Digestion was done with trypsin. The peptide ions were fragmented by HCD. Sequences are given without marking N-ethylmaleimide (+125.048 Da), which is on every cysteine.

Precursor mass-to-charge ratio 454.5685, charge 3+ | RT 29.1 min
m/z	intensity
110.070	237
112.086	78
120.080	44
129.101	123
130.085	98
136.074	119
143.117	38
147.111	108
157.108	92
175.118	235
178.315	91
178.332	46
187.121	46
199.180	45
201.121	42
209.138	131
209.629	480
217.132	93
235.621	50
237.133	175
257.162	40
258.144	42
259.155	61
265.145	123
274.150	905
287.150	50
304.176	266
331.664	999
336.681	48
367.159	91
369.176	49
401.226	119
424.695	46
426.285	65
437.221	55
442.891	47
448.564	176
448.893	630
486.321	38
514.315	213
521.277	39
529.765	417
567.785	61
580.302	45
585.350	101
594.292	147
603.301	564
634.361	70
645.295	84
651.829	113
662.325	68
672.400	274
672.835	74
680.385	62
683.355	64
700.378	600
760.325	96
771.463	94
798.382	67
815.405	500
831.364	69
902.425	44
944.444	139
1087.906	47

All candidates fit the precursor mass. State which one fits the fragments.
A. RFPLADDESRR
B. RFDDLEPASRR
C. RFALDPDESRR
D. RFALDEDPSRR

RFPLADDESRR, option A.

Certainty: 99%
Interpreted peaks: 112.086 = Imm-R-NH3; 120.080 = Imm-F; 157.108 = y1-H2O; 175.118 = y1; 201.121 = b3++; 209.629 = y3++; 265.145 = y4-H2O++; 274.150 = y4++; 287.150 = b2-NH3; 304.176 = b2; 331.664 = y5++; 401.226 = b3; 424.695 = y7++; 448.564 = p-H2O+++; 448.893 = p-NH3+++; 486.321 = a4; 514.315 = b4; 529.765 = y9++; 585.350 = b5; 594.292 = b10++; 603.301 = y10++; 645.295 = y5-NH3; 662.325 = y5; 683.355 = b6-NH3; 700.378 = b6; 760.325 = y6-NH3; 798.382 = b7-NH3; 815.405 = b7; 831.364 = y7-NH3; 944.444 = b8